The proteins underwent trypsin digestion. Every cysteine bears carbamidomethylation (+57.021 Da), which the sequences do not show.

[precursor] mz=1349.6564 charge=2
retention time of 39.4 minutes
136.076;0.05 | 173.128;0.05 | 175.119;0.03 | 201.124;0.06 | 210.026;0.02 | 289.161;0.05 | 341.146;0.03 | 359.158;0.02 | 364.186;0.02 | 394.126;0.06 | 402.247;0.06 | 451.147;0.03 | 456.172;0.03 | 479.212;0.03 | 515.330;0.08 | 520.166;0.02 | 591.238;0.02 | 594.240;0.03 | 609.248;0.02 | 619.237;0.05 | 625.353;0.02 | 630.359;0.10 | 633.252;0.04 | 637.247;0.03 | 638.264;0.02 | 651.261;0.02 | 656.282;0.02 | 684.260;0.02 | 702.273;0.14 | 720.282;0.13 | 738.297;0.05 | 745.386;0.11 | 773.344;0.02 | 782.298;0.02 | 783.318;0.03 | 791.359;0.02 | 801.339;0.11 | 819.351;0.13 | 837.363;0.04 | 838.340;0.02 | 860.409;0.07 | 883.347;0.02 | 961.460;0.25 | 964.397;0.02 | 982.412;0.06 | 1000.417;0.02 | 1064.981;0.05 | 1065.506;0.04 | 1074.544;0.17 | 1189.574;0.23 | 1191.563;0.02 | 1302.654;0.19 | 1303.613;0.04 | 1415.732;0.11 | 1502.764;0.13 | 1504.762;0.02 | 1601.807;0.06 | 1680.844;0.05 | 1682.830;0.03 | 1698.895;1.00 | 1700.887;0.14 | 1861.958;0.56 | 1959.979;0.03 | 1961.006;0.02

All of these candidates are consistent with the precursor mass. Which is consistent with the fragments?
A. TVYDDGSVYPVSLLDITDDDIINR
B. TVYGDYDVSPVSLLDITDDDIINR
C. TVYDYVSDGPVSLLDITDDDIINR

Best fit: A
In terms of matched b and y ions, the counts are 24 for A, 18 for B and 19 for C.

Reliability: very high
Fragment ions: immonium Y (136.076) | a2 (173.128) | y1 (175.119) | b2 (201.124) | y2 (289.161) | internal-DGSV (359.158) | b3 (364.186) | internal-YDD (394.126) | y3 (402.247) | internal-YDDG (451.147) | b4 (479.212) | y4 (515.330) | b5 (594.240) | internal-PVSLLD (625.353) | y5 (630.359) | b6-H2O (633.252) | b6 (651.261) | b7-H2O (720.282) | b7 (738.297) | y6 (745.386) | b8-H2O (819.351) | b8 (837.363) | y7 (860.409) | y8 (961.460) | b9-H2O (982.412) | b9 (1000.417) | y9 (1074.544) | y10 (1189.574) | y11 (1302.654) | y12 (1415.732) | y13 (1502.764) | y15 (1698.895) | y16 (1861.958) | y17 (1961.006)